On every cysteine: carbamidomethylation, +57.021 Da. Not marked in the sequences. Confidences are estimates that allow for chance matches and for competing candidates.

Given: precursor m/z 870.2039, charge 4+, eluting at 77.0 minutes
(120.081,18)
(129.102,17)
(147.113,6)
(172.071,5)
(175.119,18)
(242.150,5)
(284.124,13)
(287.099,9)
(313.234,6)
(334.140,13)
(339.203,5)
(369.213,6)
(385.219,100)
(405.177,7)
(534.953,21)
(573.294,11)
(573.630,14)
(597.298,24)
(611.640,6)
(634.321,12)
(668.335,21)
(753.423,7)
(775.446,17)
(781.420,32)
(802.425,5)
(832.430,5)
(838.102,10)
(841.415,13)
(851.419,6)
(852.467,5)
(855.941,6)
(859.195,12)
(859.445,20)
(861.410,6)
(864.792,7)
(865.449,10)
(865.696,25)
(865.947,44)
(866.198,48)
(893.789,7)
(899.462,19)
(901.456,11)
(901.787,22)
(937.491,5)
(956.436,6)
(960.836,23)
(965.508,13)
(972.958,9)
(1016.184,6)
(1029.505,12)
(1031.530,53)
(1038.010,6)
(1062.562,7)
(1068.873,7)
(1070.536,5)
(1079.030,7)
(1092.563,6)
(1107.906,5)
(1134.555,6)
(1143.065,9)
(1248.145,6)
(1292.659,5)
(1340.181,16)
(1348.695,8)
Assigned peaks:
ion	m/z
y1+	175.119
y7+	775.446
y14+++	534.953
y15++	859.445
y15+++	573.294
y16+++	611.640
y18++	1038.010
y22+++	838.102
y24++	1348.695
y24+++	899.462
y26+++	960.836
y28+++	1031.530
b3+	385.219
b5+	597.298
b6+	668.335
b7+	781.420
b9+	965.508
b10+	1062.562
b24+++	901.456
y17-NH3++	972.958
y18-NH3++	1029.505
y19-NH3++	1079.030
y20-NH3++	1143.065
y22-NH3++	1248.145
y24-NH3++	1340.181
a7+	753.423
precursor-H2O++++	865.449
precursor-NH3++++	865.696
IQ internal	242.150
PDA internal	284.124
PIQ internal	339.203
AIPS internal	369.213
F immonium	120.081
y15+++ M+1	573.630
precursor-NH3++++ M+1	865.947
precursor-NH3++++ M+2	866.198
b24+++ M+1	901.787
Best candidate: RLDPDAIPSPIQVIEDDRNNRGTEPFVTGVR with an M+1 precursor (high)
Molecular formula: C149H242N46O50
Cleavages seen: 12 of 30
Taxon: Homo sapiens
Measured neutral mass: 3476.786 Da (M+1 peak)
Residues whose order the peaks leave open: R1-D3, P4-D5, P8-S9, I11-V13, I14-E15, R18-E24, P25-V30

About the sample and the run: Species: Homo sapiens. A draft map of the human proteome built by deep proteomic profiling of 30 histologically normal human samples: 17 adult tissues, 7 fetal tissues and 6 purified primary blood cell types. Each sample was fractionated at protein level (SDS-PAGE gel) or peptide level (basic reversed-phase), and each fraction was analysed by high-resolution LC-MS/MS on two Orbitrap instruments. Experimental condition: clinical group: histologically normal; time: fetal; material: gut; extract: basic reversed-phase peptide fractionation; method: basic reversed-phase fractionation, LTQ Orbitrap Elite; fraction: 23. Enzyme used for proteolysis: trypsin. Which fragmentation method? HCD.